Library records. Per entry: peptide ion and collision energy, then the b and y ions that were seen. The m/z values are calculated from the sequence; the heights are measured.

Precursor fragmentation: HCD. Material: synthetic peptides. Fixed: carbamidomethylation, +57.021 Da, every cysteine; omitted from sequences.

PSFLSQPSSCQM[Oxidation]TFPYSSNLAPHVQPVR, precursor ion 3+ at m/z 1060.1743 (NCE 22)
175.12	97	y1
185.09	21	b2
332.16	232	b3
371.24	161	y3
416.74	332	y7 2+
445.24	257	b4
452.26	42	y8 2+
499.30	144	y4
532.28	189	b5
598.37	39	y5
652.86	82	y12 2+
660.34	798	b6
782.92	540	y14 2+
832.48	563	y7
844.42	33	b8
903.52	167	y8
980.49	35	y17 2+
1016.60	44	y9
1124.54	51	y19 2+
1130.64	37	y10
1168.05	32	y20 2+
1260.09	999	y22 2+
1304.71	93	y12
1324.12	107	y23 2+
1340.61	49	b24 2+
1367.64	198	y24 2+
1564.82	181	y14
1614.69	157	b14

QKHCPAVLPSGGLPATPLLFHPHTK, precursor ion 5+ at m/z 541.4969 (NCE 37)
147.11	290	y1
207.12	28	y5 3+
248.16	209	y2
385.22	353	y3
411.21	65	b7 2+
440.25	51	y7 2+
453.59	174	y12 3+
467.75	478	b8 2+
482.27	999	y4
545.31	584	y9 2+
595.84	157	y10 2+
616.81	405	b12 2+
619.33	176	y5
631.36	56	y11 2+
679.88	94	y12 2+
766.40	358	y6
793.45	95	y15 2+
821.41	77	b7
879.48	266	y7
934.49	158	b8
992.57	119	y8
1089.62	429	y9

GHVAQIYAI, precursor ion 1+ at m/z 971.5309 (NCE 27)
195.09	349	b2
294.16	435	b3
365.19	349	b4
493.25	796	b5
606.34	999	b6
769.40	426	b7
840.44	406	b8

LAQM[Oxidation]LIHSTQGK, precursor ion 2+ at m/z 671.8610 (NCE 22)
147.11	122	y1
185.13	64	b2
204.13	438	y2
313.19	195	b3
332.19	120	y3
433.24	135	y4
460.22	154	b4
520.27	510	y5
573.31	306	b5
579.80	999	y10 2+
598.81	82	b11 2+
615.32	436	y11 2+
657.33	895	y6
686.39	328	b6
770.42	415	y7
823.45	458	b7
883.50	165	y8
910.48	89	b8
1011.53	123	b9
1030.54	177	y9
1139.59	295	b10
1196.61	138	b11

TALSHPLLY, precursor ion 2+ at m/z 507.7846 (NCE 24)
173.09	752	b2
182.08	999	y1
286.18	95	b3
295.17	252	y2
304.16	2	b6 2+
360.71	149	b7 2+
373.21	12	b4
408.25	56	y3
417.25	320	b8 2+
421.74	70	y7 2+
457.26	26	y8 2+
505.30	157	y4
510.27	114	b5
607.32	11	b6
642.36	28	y5
720.40	275	b7
729.39	203	y6
833.49	628	b8
842.48	651	y7
913.51	67	y8

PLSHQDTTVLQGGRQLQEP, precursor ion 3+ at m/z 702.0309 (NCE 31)
116.07	999	y1
211.14	103	b2
245.11	47	y2
298.18	175	b3
390.19	42	b7 2+
435.24	53	b4
440.71	200	b8 2+
490.25	174	b9 2+
546.79	44	b10 2+
563.29	96	b5
678.32	190	b6
745.89	102	b14 2+
770.42	115	y6
779.37	41	b7
809.92	164	b15 2+
827.44	51	y7
866.46	463	b16 2+
880.42	358	b8
884.46	381	y8
930.49	622	b17 2+
979.48	382	b9
995.01	704	b18 2+
1012.52	248	y9
1092.57	182	b10
1125.60	46	y10
1220.63	34	b11

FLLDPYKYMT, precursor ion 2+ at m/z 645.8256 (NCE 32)
120.07	263	y1
251.11	77	y2
261.16	999	b2
374.24	54	b3
401.69	165	y6 2+
489.27	108	b4
542.26	186	y4
705.33	77	y5
749.39	51	b6
802.38	621	y6
877.48	62	b7
917.41	175	y7
1030.49	166	y8
1040.55	334	b8
1171.59	86	b9

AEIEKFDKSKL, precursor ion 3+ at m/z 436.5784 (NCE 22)
132.10	8	y1
201.09	269	b2
238.17	12	y4 2+
260.20	6	y2
314.17	8	b3
347.23	21	y3
369.21	9	y6 2+
433.26	70	y7 2+
443.21	8	b4
475.32	14	y4
497.78	165	y8 2+
554.32	999	y9 2+
588.82	34	b10 2+
590.35	11	y5
618.85	196	y10 2+
737.42	33	y6
833.40	10	b7
865.51	23	y7

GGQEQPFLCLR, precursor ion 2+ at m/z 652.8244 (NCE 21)
115.05	13	b2
175.12	46	y1
243.11	130	b3
288.20	43	y2
372.15	165	b4
403.22	17	y6 2+
448.23	145	y3
467.25	23	y7 2+
500.21	332	b5
531.77	17	y8 2+
561.32	54	y4
595.80	48	y9 2+
597.26	15	b6
708.39	28	y5
744.33	29	b7
805.44	999	y6
857.42	74	b8
933.50	179	y7
1017.45	18	b9
1062.54	108	y8
1130.53	21	b10

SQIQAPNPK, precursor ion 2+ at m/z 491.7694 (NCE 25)
147.11	26	y1
216.10	999	b2
228.13	7	y4 2+
244.17	80	y2
327.68	7	y6 2+
329.18	180	b3
358.21	16	y3
384.22	108	y7 2+
448.25	23	y8 2+
455.26	247	y4
457.24	34	b4
526.30	339	y5
528.28	54	b5
625.33	2	b6
654.36	562	y6
739.37	9	b7
767.44	729	y7

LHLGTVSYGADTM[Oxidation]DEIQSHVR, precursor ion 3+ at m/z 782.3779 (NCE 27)
175.12	268	y1
251.15	999	b2
364.23	464	b3
498.28	233	y4
565.77	90	y9 2+
616.29	90	y10 2+
621.37	66	b6
626.34	370	y5
673.80	66	y11 2+
737.83	198	y13 2+
862.88	340	y15 2+
868.46	86	y7
912.42	250	y16 2+
962.94	76	y17 2+
983.49	227	y8
991.45	965	y18 2+
1047.99	967	y19 2+
1114.55	90	b11
1417.64	91	y12